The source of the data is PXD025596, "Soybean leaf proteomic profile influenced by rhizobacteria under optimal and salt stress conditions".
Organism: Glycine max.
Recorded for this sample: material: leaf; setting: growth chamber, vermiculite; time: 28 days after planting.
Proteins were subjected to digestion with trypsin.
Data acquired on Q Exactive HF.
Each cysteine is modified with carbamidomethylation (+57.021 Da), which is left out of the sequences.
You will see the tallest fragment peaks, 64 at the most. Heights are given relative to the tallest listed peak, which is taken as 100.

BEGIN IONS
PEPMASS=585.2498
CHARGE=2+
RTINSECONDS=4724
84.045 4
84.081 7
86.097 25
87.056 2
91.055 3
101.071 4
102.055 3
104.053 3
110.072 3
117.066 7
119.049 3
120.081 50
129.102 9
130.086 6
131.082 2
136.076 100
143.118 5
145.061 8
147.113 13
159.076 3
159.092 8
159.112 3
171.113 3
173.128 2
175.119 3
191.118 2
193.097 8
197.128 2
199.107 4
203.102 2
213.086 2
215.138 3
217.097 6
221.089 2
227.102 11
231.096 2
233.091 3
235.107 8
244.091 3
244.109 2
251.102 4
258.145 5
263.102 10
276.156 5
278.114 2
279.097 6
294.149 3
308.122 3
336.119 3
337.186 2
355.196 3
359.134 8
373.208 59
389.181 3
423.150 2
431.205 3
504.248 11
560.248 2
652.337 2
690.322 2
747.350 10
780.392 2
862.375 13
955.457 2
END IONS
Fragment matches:
mz,ion
147.113,y1 +K
276.156,y2 +E
373.208,y3 +P
504.248,y4 +M
690.322,y5 +W
747.350,y6 +G
862.375,y7 +D
145.061,b2 +SG
308.122,b3 +Y
423.150,b4 +D
129.102,y1-H2O
130.086,y1-NH3
258.145,y2-H2O
355.196,y3-H2O
117.066,a2
199.107,int. PE-CO
227.102,int. PE
244.109,int. GW
251.102,int. YD-CO
279.097,int. YD
336.119,int. GYD
359.134,int. DGW
84.045,immonium E-H2O
84.081,immonium K-NH3
102.055,immonium E
104.053,immonium M
136.076,immonium Y
159.092,immonium W
Peptide matches:
  SGYDGWMPEK (99%)
Elemental formula: C52H72N12O17S
Calculated mass: 1168.4859 Da
Precursor mass error: -0.7 ppm
Share of listed intensity explained: 63%
Backbone bonds with an ion: 8 of 9
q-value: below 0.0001
Measured neutral mass: 1168.485 Da
Stretches of unproven order: S1-G2